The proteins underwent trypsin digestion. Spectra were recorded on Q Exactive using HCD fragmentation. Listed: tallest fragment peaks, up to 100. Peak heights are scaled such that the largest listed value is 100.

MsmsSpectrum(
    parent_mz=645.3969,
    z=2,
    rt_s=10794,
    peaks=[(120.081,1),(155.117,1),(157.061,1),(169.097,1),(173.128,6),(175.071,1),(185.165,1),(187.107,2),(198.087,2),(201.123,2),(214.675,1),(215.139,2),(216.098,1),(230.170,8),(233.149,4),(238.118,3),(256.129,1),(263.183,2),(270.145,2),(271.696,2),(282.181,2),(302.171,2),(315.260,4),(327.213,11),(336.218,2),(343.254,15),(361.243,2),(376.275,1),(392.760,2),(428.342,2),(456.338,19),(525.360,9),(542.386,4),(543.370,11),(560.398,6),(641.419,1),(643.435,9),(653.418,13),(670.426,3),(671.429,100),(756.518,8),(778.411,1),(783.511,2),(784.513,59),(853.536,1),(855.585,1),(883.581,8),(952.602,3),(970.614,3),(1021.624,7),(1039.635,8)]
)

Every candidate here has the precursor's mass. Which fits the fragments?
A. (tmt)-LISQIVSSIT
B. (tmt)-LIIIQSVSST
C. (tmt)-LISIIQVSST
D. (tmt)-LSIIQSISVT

Final answer: A, (tmt)-LISQIVSSIT. Looking at matched b and y ions, we get 8 for A, 2 for B, 3 for C and 3 for D.

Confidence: 99%
Ion assignments: int SS-H2O (157.061) | int VS-H2O (169.097) | int IS-CO (173.128) | int SS (175.071) | int VS (187.107) | int SQ-H2O (198.087) | int IS (201.123) | y2-H2O (215.139) | int SQ (216.098) | intact tag (230.170) | y2 (233.149) | y3-H2O (302.171) | a1 (315.260) | b1 (343.254) | a2 (428.342) | b2 (456.338) | b3-H2O (525.360) | b3 (543.370) | a4 (643.435) | b4-H2O (653.418) | b4 (671.429) | a5 (756.518) | b5 (784.513) | a6 (855.585) | b6 (883.581) | b7-H2O (952.602) | b7 (970.614) | b8-H2O (1039.635)